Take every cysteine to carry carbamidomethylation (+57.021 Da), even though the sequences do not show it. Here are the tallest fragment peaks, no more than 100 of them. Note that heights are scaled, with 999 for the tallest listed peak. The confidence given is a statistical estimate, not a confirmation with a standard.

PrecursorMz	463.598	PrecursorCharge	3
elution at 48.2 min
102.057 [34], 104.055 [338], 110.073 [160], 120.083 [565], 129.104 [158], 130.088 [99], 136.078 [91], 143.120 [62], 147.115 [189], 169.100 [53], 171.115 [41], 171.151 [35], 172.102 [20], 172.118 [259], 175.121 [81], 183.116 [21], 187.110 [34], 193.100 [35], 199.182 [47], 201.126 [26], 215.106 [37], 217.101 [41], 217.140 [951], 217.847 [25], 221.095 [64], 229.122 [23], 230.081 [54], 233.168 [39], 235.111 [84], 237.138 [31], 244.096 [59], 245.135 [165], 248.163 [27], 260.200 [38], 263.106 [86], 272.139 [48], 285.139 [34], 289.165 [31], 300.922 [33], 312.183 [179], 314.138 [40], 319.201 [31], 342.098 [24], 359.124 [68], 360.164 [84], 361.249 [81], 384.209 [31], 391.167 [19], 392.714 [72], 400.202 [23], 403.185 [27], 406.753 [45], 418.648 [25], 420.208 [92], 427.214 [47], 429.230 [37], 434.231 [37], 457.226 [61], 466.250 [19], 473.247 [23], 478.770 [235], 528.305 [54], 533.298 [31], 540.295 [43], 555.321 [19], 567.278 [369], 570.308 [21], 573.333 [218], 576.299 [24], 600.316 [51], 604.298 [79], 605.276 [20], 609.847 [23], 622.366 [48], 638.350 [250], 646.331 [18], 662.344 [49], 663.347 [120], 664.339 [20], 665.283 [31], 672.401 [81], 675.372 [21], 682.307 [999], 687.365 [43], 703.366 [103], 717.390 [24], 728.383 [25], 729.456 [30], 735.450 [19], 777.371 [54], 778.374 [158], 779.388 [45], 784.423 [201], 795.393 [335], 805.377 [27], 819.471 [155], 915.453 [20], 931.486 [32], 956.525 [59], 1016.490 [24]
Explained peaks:
- 147.115: y1 +K
- 260.200: y2 +L
- 361.249: y3 +T
- 573.333: y5 +PD
- 672.401: y6 +V
- 819.471: y7 +F
- 956.525: y8 +H
- 478.770: y8²⁺
- 528.305: y9²⁺ +V
- 638.350: y11²⁺ +GY
- 171.115: b2 +IG
- 570.308: b5 +YVH
- 129.104: y1-H2O
- 130.088: y1-NH3
- 555.321: y5-H2O
- 143.120: a2
- 314.138: PDT internal
- 384.209: VHF internal
- 400.202: YVH internal
- 457.226: GYVH internal
- 110.073: H immonium
- 120.083: F immonium
- 136.078: Y immonium
Rank 1: IGYVHFVPDTLK [0.99]
Cleavages seen: 10 of 11
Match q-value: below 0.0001
Neutral mass: 1387.772 Da
Residues the ladder does not order: P8-D9
Probably mixed in: VDNEFPFIDHR/3 at m/z 463.57, with y1 175.121, b2 215.106, y2 312.183, y3 427.214, y4 540.295, y5 687.365, y6 784.423, y7 931.486

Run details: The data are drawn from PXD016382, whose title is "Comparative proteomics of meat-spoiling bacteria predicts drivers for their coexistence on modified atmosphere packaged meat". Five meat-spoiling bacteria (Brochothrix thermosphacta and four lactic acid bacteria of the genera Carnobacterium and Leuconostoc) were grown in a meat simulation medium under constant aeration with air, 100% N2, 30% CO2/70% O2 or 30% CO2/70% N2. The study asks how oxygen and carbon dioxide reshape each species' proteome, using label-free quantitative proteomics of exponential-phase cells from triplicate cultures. Sample details: material: bacterial cells; medium: meat simulation medium; time: exponential growth phase. Cleavage enzyme: trypsin. Fragmentation was carried out by HCD, with Q Exactive HF-X as the instrument.